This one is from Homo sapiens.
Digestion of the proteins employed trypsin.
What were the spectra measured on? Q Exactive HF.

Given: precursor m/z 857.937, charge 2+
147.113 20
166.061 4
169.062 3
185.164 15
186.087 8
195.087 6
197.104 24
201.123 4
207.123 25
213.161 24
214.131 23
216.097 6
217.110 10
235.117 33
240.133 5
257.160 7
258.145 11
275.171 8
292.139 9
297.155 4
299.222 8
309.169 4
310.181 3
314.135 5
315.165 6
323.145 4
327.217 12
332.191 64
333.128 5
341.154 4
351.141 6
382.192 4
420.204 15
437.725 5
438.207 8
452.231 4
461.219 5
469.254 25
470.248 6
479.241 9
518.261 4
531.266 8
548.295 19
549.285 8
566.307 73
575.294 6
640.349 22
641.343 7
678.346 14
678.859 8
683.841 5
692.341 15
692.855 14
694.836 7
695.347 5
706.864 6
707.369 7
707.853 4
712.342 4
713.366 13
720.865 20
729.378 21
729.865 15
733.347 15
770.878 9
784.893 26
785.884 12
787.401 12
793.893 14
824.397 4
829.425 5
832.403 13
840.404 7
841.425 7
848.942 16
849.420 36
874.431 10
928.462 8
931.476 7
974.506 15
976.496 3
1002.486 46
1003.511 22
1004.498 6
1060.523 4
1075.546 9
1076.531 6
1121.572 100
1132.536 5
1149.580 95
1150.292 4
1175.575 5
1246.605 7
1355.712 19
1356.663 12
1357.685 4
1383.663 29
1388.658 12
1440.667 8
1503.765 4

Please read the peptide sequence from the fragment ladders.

In neutral form, the 2+ precursor at m/z 857.937 has a mass of 1713.859 Da.

y series (read from the C-terminus; start 19.018, water plus a proton):
y1 147.113: +128.095 = K
y2 275.171: +128.058 = Q
y3 332.191: +57.020 = G
y4 469.254: +137.063 = H
y5 566.307: +97.053 = P
y6 713.366: +147.059 = F
y7 841.425: +128.059 = Q
y8 928.462: +87.037 = S
y9 1075.546: +147.084 = F
y? 1388.658: +313.112 = unidentified residues
From: last y ion; to: whole peptide (MH+); difference: 326.21 = unidentified residues

Here is the b series, read from the N-terminus and starting from a proton (1.007):
b2 214.131: +213.124 = a gap (could be G + R, or N + V, in either order)
b3 327.217: +113.086 = L/I
b? 640.349: +313.132 = unidentified residues
b? 787.401: +147.052 = F
b? 874.431: +87.030 = S
b? 1002.486: +128.055 = Q
b? 1246.605: +244.119 = a gap (could be F + P, or L/I + M, in either order)
b? 1383.663: +137.058 = H
The gap from the last b ion to the whole peptide (MH+, less water) is 313.19, which corresponds to unidentified residues

The steps fix <213.124>L<313.132>FSQFPHGQK, where a mass stands for residues that they leave open. Read L as L or I.

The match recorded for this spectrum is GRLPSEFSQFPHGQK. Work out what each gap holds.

213.124 = GR (calculated 213.123)
313.132 = PSE (calculated 313.127)
Its calculated mass is 1713.859 Da, and the precursor gives 1713.859.

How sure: 0.99
Fragment annotation:
y1	147.113
y2	275.171
y3	332.191
y4	469.254
y5	566.307
y6	713.366
y7	841.425
y8	928.462
y9	1075.546
y12	1388.658
y12(2+)	694.836
y14(2+)	829.425
b2	214.131
b3	327.217
b6	640.349
b7	787.401
b8	874.431
b8(2+)	437.725
b9	1002.486
b10	1149.580
b10(2+)	575.294
b11	1246.605
b12	1383.663
b12(2+)	692.341
b13(2+)	720.865
b14(2+)	784.893
y2-H2O	257.160
y2-NH3	258.145
y3-NH3	315.165
y4-NH3	452.231
y5-NH3	549.285
y7-NH3	824.397
b2-NH3	197.104
b10-NH3	1132.536
b12-NH3(2+)	683.841
b13-NH3(2+)	712.342
a3	299.222
a9	974.506
a10	1121.572
precursor-H2O(2+)	848.942
precursor-NH3(2+)	849.420
int. GQ	186.087
int. HG	195.087
int. PH-CO	207.123
int. SQ	216.097
int. PH	235.117
int. PHG	292.139
int. PSE	314.135
int. HGQ	323.145